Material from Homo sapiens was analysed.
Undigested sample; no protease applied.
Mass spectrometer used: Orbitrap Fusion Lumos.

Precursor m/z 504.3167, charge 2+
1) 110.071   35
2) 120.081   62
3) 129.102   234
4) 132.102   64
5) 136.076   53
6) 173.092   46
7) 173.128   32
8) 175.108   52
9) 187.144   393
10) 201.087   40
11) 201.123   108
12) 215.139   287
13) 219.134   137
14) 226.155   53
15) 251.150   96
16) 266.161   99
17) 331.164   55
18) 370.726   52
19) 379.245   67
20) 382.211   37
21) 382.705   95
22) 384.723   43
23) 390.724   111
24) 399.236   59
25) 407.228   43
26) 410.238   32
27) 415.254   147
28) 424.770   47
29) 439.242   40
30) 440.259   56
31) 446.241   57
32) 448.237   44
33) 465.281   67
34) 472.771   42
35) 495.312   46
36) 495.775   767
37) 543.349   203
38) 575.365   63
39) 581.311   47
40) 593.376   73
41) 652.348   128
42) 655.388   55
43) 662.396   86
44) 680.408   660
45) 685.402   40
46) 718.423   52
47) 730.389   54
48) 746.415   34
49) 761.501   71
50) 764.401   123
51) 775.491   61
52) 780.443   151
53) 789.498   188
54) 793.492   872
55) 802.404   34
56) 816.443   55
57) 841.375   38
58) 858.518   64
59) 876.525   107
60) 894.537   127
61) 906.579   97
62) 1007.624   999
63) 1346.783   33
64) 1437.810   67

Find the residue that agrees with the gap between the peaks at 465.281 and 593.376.
The match is lysine (K): gap 128.095, residue mass 128.095.

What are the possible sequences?
TLIHKPVSL (99%)

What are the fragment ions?
110.07 [immonium H] | 132.10 [y1] | 187.14 [a2] | 201.12 [y2-H2O] | 215.14 [b2] | 219.13 [y2] | 226.16 [internal-KP] | 251.15 [internal-IH] | 266.16 [internal-HK] | 379.25 [internal-IHK] | 415.25 [y4] | 465.28 [b4] | 495.31 [precursor-H2O^2+] | 543.35 [y5] | 575.37 [b5-H2O] | 593.38 [b5] | 662.40 [y6-H2O] | 680.41 [y6] | 761.50 [a7] | 789.50 [b7] | 793.49 [y7] | 858.52 [b8-H2O] | 876.53 [b8] | 906.58 [y8] | 1007.62 [precursor]

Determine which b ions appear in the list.
b2, b4, b5, b7 and b8.